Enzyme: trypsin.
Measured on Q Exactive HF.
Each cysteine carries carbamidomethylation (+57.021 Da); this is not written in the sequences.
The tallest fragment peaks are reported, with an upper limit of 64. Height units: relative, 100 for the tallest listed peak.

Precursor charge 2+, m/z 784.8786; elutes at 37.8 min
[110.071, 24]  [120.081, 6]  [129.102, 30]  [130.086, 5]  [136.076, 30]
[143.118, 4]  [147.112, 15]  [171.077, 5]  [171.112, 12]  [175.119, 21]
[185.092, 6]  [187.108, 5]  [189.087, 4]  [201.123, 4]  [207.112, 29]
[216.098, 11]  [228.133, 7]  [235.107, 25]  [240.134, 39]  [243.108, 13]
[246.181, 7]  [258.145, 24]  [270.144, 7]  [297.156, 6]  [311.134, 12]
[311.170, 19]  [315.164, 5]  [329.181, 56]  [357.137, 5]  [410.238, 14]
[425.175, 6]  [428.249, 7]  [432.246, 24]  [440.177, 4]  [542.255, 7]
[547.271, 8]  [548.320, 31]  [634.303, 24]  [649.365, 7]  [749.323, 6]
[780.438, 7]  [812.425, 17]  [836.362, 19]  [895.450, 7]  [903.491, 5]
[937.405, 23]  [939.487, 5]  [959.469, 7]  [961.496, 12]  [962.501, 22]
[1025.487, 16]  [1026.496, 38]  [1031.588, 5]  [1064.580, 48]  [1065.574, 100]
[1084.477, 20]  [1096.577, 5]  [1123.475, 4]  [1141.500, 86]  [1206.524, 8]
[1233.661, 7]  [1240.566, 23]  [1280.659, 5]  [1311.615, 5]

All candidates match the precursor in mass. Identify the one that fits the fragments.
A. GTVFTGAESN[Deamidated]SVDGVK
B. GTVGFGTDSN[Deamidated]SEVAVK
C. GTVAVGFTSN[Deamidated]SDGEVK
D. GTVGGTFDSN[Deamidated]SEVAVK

C, that is, GTVAVGFTSN[Deamidated]SDGEVK.

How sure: almost certain
Explained peaks: 120.081 imm F; 129.102 y1-H2O; 130.086 y1-NH3; 143.118 internal VA-CO; 147.112 y1; 171.077 internal TS-H2O; 171.112 internal VA; 189.087 internal TS; 201.123 internal TV; 228.133 internal AVG; 240.134 b3-H2O; 246.181 y2; 258.145 b3; 311.170 b4-H2O; 329.181 b4; 410.238 b5-H2O; 428.249 b5; 432.246 y4; 547.271 y5; 634.303 y6; 749.323 y7; 836.362 y8; 937.405 y9; 1084.477 y10; 1141.500 y11; 1240.566 y12; 1311.615 y13